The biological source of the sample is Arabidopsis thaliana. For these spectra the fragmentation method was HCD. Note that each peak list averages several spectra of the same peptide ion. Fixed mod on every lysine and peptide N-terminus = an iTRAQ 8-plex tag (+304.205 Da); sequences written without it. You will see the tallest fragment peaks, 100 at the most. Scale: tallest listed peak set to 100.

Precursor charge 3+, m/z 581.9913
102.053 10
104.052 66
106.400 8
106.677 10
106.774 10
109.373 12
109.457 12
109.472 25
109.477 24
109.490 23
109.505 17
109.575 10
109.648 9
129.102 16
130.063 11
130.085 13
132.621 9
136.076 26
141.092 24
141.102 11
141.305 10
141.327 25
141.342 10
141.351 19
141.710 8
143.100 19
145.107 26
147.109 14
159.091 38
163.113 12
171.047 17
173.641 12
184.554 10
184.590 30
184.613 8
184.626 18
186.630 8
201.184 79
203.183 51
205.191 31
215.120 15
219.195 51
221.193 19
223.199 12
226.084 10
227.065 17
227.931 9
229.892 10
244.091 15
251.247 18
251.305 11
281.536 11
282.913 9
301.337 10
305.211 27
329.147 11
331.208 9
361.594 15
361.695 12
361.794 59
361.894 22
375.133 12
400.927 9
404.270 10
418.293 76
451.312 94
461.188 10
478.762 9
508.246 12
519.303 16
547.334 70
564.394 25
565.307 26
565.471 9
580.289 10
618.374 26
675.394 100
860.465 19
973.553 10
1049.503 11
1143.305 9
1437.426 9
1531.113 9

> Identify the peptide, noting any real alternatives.
1. LEAGMQDMLK (confidence 99%)

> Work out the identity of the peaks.
102.053,E immonium
104.052,M immonium
305.211,cleaved tag
375.133,internal MQD
418.293,b1
451.312,y1
547.334,b2
564.394,y2
618.374,b3
675.394,b4
1049.503,b7